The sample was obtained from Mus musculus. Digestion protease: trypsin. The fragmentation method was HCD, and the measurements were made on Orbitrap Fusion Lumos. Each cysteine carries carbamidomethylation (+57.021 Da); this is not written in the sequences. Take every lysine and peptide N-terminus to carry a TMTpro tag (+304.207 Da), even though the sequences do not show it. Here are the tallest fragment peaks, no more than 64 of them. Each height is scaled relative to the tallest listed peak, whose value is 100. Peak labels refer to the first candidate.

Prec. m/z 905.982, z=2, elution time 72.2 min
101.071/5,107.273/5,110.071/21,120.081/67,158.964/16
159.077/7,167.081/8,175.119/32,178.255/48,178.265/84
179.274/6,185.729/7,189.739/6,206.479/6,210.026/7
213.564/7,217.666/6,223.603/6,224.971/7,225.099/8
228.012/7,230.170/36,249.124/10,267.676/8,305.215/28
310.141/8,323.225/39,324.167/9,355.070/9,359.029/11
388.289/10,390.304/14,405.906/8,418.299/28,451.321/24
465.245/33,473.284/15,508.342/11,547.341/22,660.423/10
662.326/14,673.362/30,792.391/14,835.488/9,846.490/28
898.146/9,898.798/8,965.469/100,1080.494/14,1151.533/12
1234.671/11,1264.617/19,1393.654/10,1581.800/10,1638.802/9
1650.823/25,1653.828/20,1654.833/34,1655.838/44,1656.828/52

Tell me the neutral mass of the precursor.
In daltons, 1809.949, from (m/z − 1.00728) × 2.

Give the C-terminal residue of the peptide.
Arginine, i.e. R.

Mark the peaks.
175.119 y1 | 473.284 y4 | 673.362 y6 | 965.469 y8 | 1080.494 y9 | 1151.533 y10 | 1264.617 y11 | 1393.654 y12 | 418.299 b1 | 547.341 b2 | 660.423 b3 | 846.490 b5 | 390.304 a1 | 305.215 whole tag

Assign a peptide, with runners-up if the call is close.
* LELADYEAENLAR (99%)

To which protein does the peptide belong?
Regulator of G-protein signaling 6 (Rgs6, Q9Z2H2), residues 146 to 158.

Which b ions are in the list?
b1, b2, b3 and b5.

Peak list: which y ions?
y1, y4, y6, y8, y9, y10, y11 and y12.

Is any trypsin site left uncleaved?
No, none.